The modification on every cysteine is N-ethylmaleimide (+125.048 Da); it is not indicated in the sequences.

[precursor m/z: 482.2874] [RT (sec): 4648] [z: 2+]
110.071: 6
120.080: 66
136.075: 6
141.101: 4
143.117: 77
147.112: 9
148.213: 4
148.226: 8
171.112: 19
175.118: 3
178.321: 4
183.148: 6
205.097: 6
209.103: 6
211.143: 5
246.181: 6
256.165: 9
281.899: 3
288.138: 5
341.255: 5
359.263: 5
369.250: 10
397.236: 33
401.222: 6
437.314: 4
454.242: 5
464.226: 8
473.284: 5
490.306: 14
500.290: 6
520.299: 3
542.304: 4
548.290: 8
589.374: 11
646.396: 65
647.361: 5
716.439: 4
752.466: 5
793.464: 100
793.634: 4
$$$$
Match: GLFGVMLVK - very high, 99%
Mods: none | Precursor error: -2.1 ppm | Intensity explained: 77% | Backbone bonds with an ion: 7 of 8
Matched peaks: 120.080 (imm F) | 143.117 (a2) | 147.112 (y1) | 171.112 (b2) | 205.097 (FG internal) | 246.181 (y2) | 288.138 (GVM internal) | 341.255 (y3-H2O) | 359.263 (y3) | 397.236 (y7++) | 401.222 (GVML internal) | 473.284 (precursor-H2O++) | 490.306 (y4) | 589.374 (y5) | 646.396 (y6) | 793.464 (y7)

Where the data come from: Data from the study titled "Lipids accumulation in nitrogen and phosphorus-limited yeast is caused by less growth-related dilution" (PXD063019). Species in the dataset: Yarrowia lipolytica and Rhodotorula toruloides. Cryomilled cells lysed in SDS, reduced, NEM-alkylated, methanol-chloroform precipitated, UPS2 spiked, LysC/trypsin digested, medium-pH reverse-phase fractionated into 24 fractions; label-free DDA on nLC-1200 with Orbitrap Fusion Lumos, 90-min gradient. Conditions of this sample: strain: IFO0880; material: cells; method: label-free data-dependent acquisition, Orbitrap Fusion Lumos. Digest: trypsin. Frag. method: HCD.